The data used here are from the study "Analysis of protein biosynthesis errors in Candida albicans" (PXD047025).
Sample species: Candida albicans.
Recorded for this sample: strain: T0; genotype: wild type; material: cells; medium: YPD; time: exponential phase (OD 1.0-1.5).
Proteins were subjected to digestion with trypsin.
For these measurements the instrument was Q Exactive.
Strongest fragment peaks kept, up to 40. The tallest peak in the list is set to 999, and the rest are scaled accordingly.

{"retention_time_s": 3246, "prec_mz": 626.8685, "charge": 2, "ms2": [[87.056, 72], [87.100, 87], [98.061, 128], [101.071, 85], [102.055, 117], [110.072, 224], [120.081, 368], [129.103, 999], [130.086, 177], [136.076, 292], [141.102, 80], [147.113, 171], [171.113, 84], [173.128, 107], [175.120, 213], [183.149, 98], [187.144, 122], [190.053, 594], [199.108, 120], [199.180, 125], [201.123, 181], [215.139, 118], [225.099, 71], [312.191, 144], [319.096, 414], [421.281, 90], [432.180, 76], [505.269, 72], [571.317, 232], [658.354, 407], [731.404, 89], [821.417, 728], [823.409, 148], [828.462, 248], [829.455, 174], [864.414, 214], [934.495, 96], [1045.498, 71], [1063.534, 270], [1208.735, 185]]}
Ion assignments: 87.06 (Imm-N) | 129.10 (y1-H2O) | 130.09 (y1-NH3) | 136.08 (Imm-Y) | 147.11 (y1) | 171.11 (a2) | 199.11 (b2) | 312.19 (b3) | 731.40 (y6) | 828.46 (y7)
Proposed peptides: {"TPILPPINYPK": "99%"}
Modifications: none | Matched intensity: 29% | Bonds covered: 5 of 10 | Species: Candida albicans | Measured neutral mass: 1251.722 Da